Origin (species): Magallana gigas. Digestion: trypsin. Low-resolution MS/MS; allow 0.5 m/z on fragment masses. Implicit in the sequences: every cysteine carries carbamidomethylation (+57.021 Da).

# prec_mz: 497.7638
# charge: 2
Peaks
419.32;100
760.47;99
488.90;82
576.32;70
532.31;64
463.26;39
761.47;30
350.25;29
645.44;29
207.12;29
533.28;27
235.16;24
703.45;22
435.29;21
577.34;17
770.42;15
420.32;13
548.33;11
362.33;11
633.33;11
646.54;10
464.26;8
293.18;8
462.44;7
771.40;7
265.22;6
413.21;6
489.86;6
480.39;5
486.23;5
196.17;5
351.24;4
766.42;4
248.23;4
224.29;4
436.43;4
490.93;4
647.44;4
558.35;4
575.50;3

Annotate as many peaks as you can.
y2 +TK 248.23 | y3 +N 362.33 | y4 +G 419.32 | y5 +L 532.31 | y6 +I 645.44 | y7 +D 760.47 | y8^2 +Y 462.44 | b2 +AY 235.16 | b3 +D 350.25 | b4 +I 463.26 | b5 +L 576.32 | b6 +G 633.33 | b5-18 558.35 | a2 207.12 | a4 435.29 | a5 548.33 | prec-18^2 488.90 | b3+i 351.24 | y4+i 420.32 | b4+i 464.26 | y5+i 533.28 | b5+i 577.34 | y6+i 646.54 | y7+i 761.47

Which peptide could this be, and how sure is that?
AYDILGNTK [secure, 99%]

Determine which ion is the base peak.
m/z 419.32 = y4; the last 4 residues (GNTK), charge 1+.

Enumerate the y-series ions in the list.
y2, y3, y4, y5, y6, y7 and y8.